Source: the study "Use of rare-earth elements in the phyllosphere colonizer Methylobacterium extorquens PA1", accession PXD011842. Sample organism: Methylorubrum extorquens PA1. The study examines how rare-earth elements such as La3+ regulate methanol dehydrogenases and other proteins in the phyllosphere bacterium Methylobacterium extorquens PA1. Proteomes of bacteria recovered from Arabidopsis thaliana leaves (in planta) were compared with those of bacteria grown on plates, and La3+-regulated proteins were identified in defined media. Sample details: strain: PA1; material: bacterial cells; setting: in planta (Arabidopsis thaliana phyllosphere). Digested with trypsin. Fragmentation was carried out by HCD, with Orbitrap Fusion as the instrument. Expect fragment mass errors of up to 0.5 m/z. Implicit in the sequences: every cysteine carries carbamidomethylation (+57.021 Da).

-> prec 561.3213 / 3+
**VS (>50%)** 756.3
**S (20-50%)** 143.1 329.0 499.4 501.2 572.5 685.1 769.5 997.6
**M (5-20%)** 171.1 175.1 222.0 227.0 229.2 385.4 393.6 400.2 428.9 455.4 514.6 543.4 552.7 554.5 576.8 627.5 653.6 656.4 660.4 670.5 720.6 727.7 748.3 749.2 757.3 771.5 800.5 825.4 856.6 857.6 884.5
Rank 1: ILKDEAVIDIATAGPR (almost certain, 99%)
PTMs: none
Formula: C74H128N20O24
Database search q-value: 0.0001
Protein's organism: Methylorubrum extorquens
Observed mass: 1680.942 Da
Annotation:
175.1,y1
385.4,b7(2+)
400.2,y4
499.4,b9(2+)
501.2,y5
572.5,y6
670.5,b6
769.5,b7
800.5,y8
997.6,b9